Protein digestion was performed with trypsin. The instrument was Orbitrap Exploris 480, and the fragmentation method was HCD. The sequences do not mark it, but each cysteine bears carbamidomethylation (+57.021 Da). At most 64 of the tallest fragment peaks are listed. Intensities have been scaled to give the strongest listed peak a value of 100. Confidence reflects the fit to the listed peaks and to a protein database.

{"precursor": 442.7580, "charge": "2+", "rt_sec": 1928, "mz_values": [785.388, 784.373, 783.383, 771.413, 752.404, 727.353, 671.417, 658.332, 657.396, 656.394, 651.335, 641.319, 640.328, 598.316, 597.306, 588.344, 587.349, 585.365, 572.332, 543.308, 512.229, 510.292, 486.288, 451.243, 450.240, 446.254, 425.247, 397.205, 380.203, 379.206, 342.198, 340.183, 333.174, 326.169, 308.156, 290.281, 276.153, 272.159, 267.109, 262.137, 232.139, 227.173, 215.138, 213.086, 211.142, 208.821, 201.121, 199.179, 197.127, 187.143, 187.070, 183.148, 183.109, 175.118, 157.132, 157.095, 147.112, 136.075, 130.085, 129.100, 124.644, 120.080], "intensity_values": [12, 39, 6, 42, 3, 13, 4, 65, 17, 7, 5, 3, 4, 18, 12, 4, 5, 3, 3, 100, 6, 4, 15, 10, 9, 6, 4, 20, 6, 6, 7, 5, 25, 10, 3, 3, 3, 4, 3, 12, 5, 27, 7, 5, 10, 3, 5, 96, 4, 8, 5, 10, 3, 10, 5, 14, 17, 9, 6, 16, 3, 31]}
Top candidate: ILDPLADK
Estimated probability: 99%
Mods: none | Error: -0.0 ppm | Backbone bonds with an ion: 7 of 7 | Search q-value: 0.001 | Residues whose order the peaks leave open: none
Peaks accounted for: 129.100: y1-H2O | 130.085: y1-NH3 | 147.112: y1 | 183.148: internal PL-CO | 187.070: internal AD | 199.179: a2 | 211.142: internal PL | 213.086: internal DP | 227.173: b2 | 262.137: y2 | 272.159: y5^2 | 326.169: internal LDP | 333.174: y3 | 342.198: b3 | 397.205: internal DPLA | 446.254: y4 | 543.308: y5 | 640.328: y6-H2O | 658.332: y6 | 771.413: y7